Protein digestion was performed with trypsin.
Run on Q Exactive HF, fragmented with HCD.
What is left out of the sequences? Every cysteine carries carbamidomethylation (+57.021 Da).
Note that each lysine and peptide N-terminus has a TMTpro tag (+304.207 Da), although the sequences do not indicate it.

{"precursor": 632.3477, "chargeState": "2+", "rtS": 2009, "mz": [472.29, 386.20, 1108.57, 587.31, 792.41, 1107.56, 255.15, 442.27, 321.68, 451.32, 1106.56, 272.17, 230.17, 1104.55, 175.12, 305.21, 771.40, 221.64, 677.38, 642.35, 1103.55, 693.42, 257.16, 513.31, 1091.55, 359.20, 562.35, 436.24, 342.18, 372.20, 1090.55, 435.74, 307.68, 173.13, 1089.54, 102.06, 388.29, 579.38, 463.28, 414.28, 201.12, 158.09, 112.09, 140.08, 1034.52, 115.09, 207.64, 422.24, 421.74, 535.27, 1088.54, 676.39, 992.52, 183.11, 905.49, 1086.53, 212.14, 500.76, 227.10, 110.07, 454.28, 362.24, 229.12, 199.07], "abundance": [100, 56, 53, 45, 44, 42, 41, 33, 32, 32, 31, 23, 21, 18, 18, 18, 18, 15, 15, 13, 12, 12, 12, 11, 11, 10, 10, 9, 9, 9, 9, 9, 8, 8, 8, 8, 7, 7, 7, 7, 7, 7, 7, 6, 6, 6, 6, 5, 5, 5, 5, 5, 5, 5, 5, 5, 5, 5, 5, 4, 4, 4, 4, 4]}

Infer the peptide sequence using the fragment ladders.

Precursor m/z 632.3477, charge 2+, neutral mass 1262.681 Da.

y series (read from the C-terminus; start 19.018, water plus a proton):
y1 175.12: +156.10 = R
y2 272.17: +97.05 = P
y3 359.20: +87.03 = S
y4 472.29: +113.09 = L/I
y5 587.31: +115.02 = D
MH+ exceeds the last y ion by 676.38, corresponding to a mass that would fit W + W, after taking off the terminal +304.21

b ions in order from the N-terminus, measured from a proton (1.007):
b1 362.24: +361.23 = G with the terminal +304.21
b2 463.28: +101.04 = T
b3 562.35: +99.07 = V
b4 677.38: +115.03 = D
b5 792.41: +115.03 = D
b6 905.49: +113.08 = L/I
b7 992.52: +87.03 = S
End of the b ladder to MH+ - H2O: 253.16 = a gap, perhaps P + R

The matched peptide is GTVDDISPR, calculated mass 1262.679 Da. The steps do not tell L from I, so the letters chosen there are not shown by the ladders.

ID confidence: 99%
Matched peaks: 175.12 = y1, 272.17 = y2, 359.20 = y3, 472.29 = y4, 587.31 = y5, 362.24 = b1, 463.28 = b2, 562.35 = b3, 677.38 = b4, 792.41 = b5, 905.49 = b6, 992.52 = b7, 158.09 = y1-NH3, 255.15 = y2-NH3, 342.18 = y3-NH3, 454.28 = y4-H2O, 112.09 = immonium R-NH3, 305.21 = tag ion
Another precursor seems to contribute: HAEEVESINQK [z=3] - 451.32 = y1, 513.31 = b2, 579.38 = y2, 642.35 = b3, 693.42 = y3, 771.40 = b4, 1086.53 = b7